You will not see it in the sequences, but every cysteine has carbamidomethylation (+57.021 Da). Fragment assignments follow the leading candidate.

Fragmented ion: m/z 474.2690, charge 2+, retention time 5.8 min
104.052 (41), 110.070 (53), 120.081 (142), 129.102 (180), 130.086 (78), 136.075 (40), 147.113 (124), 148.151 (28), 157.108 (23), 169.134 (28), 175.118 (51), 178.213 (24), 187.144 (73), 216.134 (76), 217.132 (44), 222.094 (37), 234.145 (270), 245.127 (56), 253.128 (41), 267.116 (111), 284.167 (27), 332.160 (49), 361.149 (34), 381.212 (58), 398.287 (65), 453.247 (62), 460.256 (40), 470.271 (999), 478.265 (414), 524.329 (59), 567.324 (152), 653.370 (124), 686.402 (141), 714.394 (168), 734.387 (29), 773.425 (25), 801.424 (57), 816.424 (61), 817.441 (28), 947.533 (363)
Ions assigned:
  147.113 y1 +K
  234.145 y2 +S
  381.212 y3 +F
  478.265 y4 +P
  470.271 b4
  567.324 b5 +P
  284.167 b5^2
  714.394 b6 +F
  801.424 b7 +S
  129.102 y1-H2O
  130.086 y1-NH3
  216.134 y2-H2O
  460.256 y4-H2O
  453.247 b4-NH3
  686.402 a6
  773.425 a7
  947.533 parent
  217.132 internal-PF-CO
  245.127 internal-PF
  332.160 internal-PFS
  120.081 imm. F
Suggested sequence: EARLPFSK
ID confidence: 0.95
Could also be: none found
Chemical formula: C43H70N12O12
Precursor error: -0.2 ppm
Observed mass: 946.523 Da
Order taken from the database: E1-L4

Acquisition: Proteins were digested with trypsin. Acquisition instrument: Orbitrap Fusion Lumos.